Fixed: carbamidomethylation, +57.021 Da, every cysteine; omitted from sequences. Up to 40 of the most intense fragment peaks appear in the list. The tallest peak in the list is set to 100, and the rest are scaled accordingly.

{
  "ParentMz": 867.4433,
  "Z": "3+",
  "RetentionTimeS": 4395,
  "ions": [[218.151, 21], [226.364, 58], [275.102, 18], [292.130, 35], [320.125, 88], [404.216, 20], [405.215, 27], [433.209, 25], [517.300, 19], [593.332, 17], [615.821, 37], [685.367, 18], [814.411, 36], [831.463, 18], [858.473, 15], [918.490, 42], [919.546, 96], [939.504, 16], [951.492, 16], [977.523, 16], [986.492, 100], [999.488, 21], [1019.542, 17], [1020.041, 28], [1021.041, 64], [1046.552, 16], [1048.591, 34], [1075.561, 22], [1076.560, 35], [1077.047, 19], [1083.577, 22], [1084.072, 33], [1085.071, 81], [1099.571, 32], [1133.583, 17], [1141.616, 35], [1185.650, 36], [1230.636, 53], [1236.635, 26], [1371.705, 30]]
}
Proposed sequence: KEQQNAFYEILHLPNLTEEQR 0.85
Molecular formula: C115H178N32O37
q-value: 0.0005
Organism: Staphylococcus aureus
Precursor neutral mass: 2599.308 Da
Cleavage: one end was not made by the enzyme
Peak identities: y15^2 (951.49) | y8 (986.49) | y9 (1099.57) | y10 (1236.64)

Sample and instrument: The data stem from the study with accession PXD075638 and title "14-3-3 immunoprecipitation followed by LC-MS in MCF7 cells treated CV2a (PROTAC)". Species of origin: Homo sapiens. Recorded for this sample: strain: MCF7; material: cells; extract: pan-14-3-3 immunoprecipitation. The protein sample was treated with trypsin for digestion. Spectra from Orbitrap Exploris 480, fragmentation method HCD.